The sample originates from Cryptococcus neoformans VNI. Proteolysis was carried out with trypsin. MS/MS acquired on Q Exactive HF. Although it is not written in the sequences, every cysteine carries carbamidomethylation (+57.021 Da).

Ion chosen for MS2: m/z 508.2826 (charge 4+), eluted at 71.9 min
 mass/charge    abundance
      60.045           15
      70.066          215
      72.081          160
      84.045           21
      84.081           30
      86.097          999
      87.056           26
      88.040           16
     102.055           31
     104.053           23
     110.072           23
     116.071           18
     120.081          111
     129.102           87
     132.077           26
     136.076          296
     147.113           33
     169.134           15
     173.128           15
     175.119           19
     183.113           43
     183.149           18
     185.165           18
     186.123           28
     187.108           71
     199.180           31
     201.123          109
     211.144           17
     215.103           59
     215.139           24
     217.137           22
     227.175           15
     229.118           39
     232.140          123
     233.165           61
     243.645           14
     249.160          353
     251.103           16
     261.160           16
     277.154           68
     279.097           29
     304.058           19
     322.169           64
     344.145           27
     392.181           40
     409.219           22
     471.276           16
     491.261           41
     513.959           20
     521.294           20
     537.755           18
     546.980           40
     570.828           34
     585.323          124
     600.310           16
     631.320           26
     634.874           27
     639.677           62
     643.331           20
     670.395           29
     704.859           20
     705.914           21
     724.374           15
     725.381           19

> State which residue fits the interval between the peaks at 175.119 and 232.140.
The step is 57.021; glycine (G) has residue mass 57.021 and matches it.

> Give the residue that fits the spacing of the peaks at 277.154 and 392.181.
Observed 115.027, residue mass 115.027, matched to aspartate (D).

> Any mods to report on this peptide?
The answer is no.

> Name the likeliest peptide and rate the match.
LYDVEAAKVNTLIRPDGR [firm]

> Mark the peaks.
[(70.066, "imm P"), (72.081, "imm V"), (84.045, "imm E-H2O"), (84.081, "imm K-NH3"), (86.097, "imm L/I"), (87.056, "imm N"), (88.040, "imm D"), (102.055, "imm E"), (136.076, "imm Y"), (175.119, "y1"), (187.108, "int DV-CO"), (199.180, "int LI-CO"), (201.123, "int VE-CO"), (215.103, "int DV"), (215.139, "int TL"), (227.175, "int LI"), (229.118, "int VE"), (232.140, "y2"), (249.160, "a2"), (251.103, "int YD-CO"), (277.154, "b2"), (279.097, "int YD"), (344.145, "int DVE"), (392.181, "b3"), (513.959, "y14³⁺"), (521.294, "y9²⁺"), (546.980, "y15³⁺"), (570.828, "y10²⁺"), (585.323, "y16³⁺"), (634.874, "y11²⁺"), (639.677, "y17³⁺"), (670.395, "y12²⁺"), (705.914, "y13²⁺")]

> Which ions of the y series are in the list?
y1, y2, y9, y10, y11, y12, y13, y14, y15, y16 and y17.